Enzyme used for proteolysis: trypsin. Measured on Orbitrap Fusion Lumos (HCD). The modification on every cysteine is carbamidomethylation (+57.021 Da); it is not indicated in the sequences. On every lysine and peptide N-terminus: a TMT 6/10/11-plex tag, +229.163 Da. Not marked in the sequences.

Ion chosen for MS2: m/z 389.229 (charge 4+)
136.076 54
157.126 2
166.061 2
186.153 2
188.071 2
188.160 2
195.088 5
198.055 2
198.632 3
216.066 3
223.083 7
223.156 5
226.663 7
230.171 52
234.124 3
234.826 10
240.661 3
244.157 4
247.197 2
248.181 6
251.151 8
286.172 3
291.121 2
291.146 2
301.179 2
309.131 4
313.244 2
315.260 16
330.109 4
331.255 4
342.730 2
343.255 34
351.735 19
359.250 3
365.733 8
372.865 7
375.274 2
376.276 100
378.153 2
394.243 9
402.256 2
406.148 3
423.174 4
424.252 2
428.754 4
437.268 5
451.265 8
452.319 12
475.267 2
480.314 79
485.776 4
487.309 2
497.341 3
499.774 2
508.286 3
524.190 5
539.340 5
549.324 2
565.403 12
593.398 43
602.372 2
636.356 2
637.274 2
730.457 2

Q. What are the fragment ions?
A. y(1) (376.276) | y(2) (539.340) | b(1) (343.255) | b(2) (480.314) | b(2)++ (240.661) | b(3) (593.398) | b(4) (730.457) | b(4)++ (365.733) | b(4)+++ (244.157) | b(5)++ (394.243) | b(6)++ (451.265) | b(6)+++ (301.179) | b(7)++ (508.286) | y(1)-NH3 (359.250) | y(3)-NH3 (636.356) | b(7)-NH3++ (499.774) | a(1) (315.260) | a(2) (452.319) | a(3) (565.403) | int. HG (195.088) | int. HL-CO (223.156) | int. HL (251.151) | int. HGN (309.131) | int. HGNN (423.174) | imm(Y) (136.076) | tag ion (230.171)

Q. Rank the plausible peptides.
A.
  IHLHGNNYK	firm

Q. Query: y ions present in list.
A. y1 and y2.

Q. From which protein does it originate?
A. Alpha-tocopherol transfer protein (Ttpa, Q8BWP5), residues 222 to 230.

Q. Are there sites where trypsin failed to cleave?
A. Missed sites: 0.

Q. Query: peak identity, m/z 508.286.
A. Identity of m/z 508.286: b(7)++ - the first 7 residues (IHLHGNN), charge 2+.